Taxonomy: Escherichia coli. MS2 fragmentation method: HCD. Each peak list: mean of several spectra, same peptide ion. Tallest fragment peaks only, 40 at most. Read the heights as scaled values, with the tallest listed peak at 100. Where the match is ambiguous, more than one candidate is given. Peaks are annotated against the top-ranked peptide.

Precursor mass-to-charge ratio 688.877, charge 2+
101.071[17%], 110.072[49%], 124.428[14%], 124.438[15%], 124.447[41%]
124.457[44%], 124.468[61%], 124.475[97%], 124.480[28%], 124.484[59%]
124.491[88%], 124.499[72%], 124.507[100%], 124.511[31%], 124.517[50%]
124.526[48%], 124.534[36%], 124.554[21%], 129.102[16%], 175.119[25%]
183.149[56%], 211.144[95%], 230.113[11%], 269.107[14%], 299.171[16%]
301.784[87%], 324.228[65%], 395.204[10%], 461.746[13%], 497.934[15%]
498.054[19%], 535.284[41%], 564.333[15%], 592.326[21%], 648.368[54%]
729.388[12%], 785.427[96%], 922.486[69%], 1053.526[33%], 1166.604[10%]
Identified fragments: 785.427 is y7; 211.144 is b2; 922.486 is y8; 324.228 is b3; 183.149 is a2; 648.368 is y6; 110.072 is Imm-H; 535.284 is y5; 1053.526 is y9; 175.119 is y1; 592.326 is b5; 564.333 is a5; 461.746 is y8^2; 729.388 is b6; 1166.604 is y10
Proposed sequence: PLLMHHITATSR
Confidence: 99%
Chemical formula: C60H101N19O16S
Share of listed intensity explained: 39%